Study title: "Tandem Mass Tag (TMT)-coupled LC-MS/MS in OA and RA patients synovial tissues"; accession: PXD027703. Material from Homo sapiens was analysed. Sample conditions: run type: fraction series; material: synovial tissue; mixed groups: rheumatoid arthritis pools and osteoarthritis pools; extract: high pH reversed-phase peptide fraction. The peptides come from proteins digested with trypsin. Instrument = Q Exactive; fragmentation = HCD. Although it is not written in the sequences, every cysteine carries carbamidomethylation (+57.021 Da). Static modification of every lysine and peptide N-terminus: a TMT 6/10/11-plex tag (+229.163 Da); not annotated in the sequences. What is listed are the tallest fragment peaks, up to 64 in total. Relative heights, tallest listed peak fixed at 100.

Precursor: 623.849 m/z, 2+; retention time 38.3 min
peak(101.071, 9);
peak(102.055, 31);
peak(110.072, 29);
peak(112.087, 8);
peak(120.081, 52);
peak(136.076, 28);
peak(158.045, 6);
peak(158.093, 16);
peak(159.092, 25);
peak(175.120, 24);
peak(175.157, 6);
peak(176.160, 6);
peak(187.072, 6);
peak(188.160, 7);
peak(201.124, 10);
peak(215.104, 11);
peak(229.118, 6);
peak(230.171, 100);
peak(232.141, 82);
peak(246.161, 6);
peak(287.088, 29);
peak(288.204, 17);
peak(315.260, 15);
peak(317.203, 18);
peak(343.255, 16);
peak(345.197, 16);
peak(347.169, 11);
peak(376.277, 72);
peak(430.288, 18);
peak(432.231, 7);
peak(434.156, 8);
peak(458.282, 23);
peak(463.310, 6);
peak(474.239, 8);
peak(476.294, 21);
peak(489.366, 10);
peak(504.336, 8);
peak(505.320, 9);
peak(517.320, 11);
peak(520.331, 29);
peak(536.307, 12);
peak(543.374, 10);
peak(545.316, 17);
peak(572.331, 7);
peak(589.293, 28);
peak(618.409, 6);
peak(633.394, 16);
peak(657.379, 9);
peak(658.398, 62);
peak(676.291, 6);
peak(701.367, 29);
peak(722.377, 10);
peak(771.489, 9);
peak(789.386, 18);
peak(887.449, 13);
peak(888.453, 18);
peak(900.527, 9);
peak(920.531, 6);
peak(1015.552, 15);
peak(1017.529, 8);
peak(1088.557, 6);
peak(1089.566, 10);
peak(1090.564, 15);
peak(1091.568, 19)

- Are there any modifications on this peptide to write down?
  Yes, the peptide carries deamidation on N7.

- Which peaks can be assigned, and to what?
  y1 +R 175.120; y2 +G 232.141; y3 +N(+0.98) 347.169; y5 +LE 589.293; b1 +S 317.203; b2 +L 430.288; b3 +L 543.374; b4 +D 658.398; b5 +L 771.489; b6 +E 900.527; b7 +N(+0.98) 1015.552; y1-NH3 158.093; imm(E) 102.055; imm(R-NH3) 112.087; intact tag 230.171

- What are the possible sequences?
  SLLDLEN(+0.98)GR (almost certain)

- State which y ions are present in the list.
  y1, y2, y3 and y5.

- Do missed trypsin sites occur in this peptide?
  No missed sites.